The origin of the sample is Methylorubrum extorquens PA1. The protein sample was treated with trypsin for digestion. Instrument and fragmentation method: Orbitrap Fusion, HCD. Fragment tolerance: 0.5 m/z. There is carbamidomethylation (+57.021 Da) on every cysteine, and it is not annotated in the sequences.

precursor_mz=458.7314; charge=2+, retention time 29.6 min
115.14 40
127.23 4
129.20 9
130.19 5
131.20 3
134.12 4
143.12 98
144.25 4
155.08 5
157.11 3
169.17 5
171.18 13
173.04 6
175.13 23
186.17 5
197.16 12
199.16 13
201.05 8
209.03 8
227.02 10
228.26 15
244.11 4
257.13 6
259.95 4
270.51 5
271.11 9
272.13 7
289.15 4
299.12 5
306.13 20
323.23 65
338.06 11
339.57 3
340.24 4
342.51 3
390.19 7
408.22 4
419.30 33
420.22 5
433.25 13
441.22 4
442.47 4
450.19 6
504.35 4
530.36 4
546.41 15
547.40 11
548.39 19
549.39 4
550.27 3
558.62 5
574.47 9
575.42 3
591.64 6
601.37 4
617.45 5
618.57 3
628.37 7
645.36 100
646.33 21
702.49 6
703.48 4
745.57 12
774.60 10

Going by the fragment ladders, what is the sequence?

The precursor at m/z 458.7314, charge 2+, has a neutral mass of 915.448 Da.

Take water plus a proton (19.018) as the start and read the y series from the C-terminus:
y1 175.13: +156.11 = R
y2 306.13: +131.00 = M
y3 419.30: +113.17 = L/I
y4 548.39: +129.09 = E
y5 645.36: +96.97 = P
MH+ exceeds the last y ion by 271.10, corresponding to possibly D + R (order not shown)

So far the sequence reads (271.10 Da)PELMR, with masses in place of the unread parts. L = Leu or Ile.

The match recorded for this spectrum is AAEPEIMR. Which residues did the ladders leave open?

AAE weighs 271.117, for the gap of 271.10.
Whole peptide: calculated 915.448 Da, measured 915.448.

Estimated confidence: 99%
What each peak is: 175.13 [y1] | 306.13 [y2] | 419.30 [y3] | 548.39 [y4] | 645.36 [y5] | 323.23 [y5++] | 143.12 [b2] | 157.11 [y1-H2O] | 289.15 [y2-NH3] | 530.36 [y4-H2O] | 628.37 [y5-NH3] | 115.14 [a2] | 244.11 [a3] | 420.22 [y3 M+1] | 549.39 [y4 M+1] | 646.33 [y5 M+1]